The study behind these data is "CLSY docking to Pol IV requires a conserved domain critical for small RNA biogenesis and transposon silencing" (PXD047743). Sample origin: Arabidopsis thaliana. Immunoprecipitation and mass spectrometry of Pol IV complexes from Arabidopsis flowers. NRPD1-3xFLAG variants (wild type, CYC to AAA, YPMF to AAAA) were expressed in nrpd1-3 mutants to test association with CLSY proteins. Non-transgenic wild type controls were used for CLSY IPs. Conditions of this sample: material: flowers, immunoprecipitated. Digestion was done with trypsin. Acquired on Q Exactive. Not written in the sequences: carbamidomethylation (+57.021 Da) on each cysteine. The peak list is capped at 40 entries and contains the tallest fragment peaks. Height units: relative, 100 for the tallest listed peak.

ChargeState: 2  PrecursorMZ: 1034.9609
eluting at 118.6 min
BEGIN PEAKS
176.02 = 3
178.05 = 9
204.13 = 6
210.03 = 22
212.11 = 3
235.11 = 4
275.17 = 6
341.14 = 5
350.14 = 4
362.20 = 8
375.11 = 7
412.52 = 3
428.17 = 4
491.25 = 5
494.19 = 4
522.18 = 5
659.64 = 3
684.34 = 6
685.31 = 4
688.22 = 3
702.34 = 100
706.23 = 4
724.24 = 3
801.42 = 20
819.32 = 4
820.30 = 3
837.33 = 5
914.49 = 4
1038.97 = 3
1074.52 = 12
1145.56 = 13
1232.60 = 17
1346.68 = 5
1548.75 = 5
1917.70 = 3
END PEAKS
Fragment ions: 204.13 is y2+, 275.17 is y3+, 362.20 is y4+, 491.25 is y5+, 702.34 is y7+, 801.42 is y8+, 914.49 is y9+, 1074.52 is y10+, 1145.56 is y11+, 1232.60 is y12+, 375.11 is b4+, 522.18 is b5+, 724.24 is b7+, 837.33 is b8+, 684.34 is y7-H2O+, 685.31 is y7-NH3+, 706.23 is b7-H2O+, 819.32 is b8-H2O+, 494.19 is a5+, 212.11 is int(PN), 235.11 is int(FS), 341.14 is int(PNE), 350.14 is int(DFS)
Leading candidate: GSDDFSDLSACIVPNESAGK
ID confidence: 0.99
Modifications: only the fixed ones | Theoretical neutral mass: 2067.9055 Da | Mass error: +0.8 ppm | Explained intensity: 79% | Observed mass: 2067.907 Da